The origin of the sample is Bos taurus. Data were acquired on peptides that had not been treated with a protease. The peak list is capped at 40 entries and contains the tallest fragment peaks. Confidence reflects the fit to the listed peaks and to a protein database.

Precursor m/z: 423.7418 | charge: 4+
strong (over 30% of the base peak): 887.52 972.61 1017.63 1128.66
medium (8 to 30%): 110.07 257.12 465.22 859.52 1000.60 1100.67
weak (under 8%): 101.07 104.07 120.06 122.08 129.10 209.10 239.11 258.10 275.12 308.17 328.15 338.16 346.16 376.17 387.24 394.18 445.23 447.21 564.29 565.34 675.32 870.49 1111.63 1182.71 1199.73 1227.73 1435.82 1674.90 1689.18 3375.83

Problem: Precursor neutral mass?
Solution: Mass (neutral) 1690.938 Da, computed as (m/z − 1.00728) × 4.

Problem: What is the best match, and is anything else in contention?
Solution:
1. IFRRLSNLQVAHHT, very strong

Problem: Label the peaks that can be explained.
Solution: {"b7": 887.52, "a8": 972.61, "b9": 1128.66, "b8": 1000.60, "a7": 859.52, "y2": 257.12, "a9": 1100.67, "immonium H": 110.07, "y4": 465.22, "y2-H2O": 239.11, "y5": 564.29, "b9-NH3": 1111.63, "a10": 1199.73, "y3": 394.18, "internal-HH": 275.12, "y6-NH3": 675.32, "internal-AHH": 346.16, "internal-VAH": 308.17, "immonium Q": 101.07, "b10": 1227.73, "b12": 1435.82, "y4-H2O": 447.21, "internal-VAHH": 445.23, "y3-H2O": 376.17, "y1": 120.06, "b6 2+": 387.24, "y6-NH3 2+": 338.16, "internal-AH": 209.10, "b7-NH3": 870.49}